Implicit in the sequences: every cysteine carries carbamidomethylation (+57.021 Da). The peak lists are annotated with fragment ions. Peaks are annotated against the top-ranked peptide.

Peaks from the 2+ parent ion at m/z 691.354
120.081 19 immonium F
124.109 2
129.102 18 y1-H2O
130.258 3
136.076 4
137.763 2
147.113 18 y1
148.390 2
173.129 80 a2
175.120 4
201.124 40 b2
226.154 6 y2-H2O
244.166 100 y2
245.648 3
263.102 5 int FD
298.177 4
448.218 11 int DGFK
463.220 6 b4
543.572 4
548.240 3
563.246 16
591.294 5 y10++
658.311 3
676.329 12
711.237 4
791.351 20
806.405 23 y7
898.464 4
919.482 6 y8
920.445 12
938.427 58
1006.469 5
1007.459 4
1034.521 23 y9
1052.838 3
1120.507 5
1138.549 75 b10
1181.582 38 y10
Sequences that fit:
#1 SIFDIDGFKDPK - 0.99
Modified residues: none
Elemental formula: C64H96N14O20
Bonds covered: 6 of 11
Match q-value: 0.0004
Measured neutral mass: 1380.693 Da

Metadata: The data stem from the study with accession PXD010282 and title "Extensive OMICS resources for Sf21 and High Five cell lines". Species listed for the study: Spodoptera frugiperda and Trichoplusia ni. Digestion enzyme: trypsin. These are deconvoluted peaks, so an ion of higher charge, the precursor included, can appear at its 1+ m/z.